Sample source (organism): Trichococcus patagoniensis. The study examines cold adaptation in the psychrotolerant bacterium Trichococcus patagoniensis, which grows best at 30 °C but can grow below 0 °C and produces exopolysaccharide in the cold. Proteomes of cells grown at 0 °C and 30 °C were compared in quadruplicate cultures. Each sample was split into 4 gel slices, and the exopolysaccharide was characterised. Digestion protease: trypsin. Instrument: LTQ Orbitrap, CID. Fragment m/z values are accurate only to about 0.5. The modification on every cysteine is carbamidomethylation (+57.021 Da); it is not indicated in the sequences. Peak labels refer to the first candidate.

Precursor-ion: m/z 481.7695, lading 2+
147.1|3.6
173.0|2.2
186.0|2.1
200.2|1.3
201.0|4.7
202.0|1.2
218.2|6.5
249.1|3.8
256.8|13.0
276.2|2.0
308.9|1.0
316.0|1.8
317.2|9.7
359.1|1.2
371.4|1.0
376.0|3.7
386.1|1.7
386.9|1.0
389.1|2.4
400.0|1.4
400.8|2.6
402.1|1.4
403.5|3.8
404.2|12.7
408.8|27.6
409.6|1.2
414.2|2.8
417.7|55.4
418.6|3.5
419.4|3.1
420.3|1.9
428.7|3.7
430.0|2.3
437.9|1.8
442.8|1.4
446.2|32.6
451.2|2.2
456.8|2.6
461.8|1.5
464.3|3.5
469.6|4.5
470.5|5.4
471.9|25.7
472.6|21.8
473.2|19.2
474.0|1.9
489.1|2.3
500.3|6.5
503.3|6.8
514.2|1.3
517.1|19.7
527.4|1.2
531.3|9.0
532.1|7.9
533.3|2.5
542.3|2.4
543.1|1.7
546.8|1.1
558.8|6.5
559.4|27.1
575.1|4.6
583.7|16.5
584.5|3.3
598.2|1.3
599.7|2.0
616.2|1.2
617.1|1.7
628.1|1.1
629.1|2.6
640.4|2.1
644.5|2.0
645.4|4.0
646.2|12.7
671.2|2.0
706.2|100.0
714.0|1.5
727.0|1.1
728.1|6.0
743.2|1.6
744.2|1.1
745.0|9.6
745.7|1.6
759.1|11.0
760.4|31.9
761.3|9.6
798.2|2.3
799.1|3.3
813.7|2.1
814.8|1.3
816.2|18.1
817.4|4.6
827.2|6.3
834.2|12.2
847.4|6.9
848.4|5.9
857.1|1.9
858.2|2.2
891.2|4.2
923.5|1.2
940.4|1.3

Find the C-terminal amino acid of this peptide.
K (lysine).

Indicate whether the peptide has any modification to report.
No reportable modification.

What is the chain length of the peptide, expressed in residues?
Peptide length = 9 residues.

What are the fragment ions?
y3 (317.2), y4 (446.2), y5 (559.4), y6 (706.2), y7 (834.2), y7++ (417.7), y8 (891.2), b3 (256.8), b4 (404.2), b5 (517.1), b6 (646.2), b7 (745.0), b8 (816.2), y7-H2O++ (408.8), b6-NH3 (629.1), b7-NH3 (728.1), b8-H2O (798.2), a4 (376.0), a5 (489.1), precursor-H2O++ (472.6)

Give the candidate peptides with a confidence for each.
AGQFLEVAK, 99%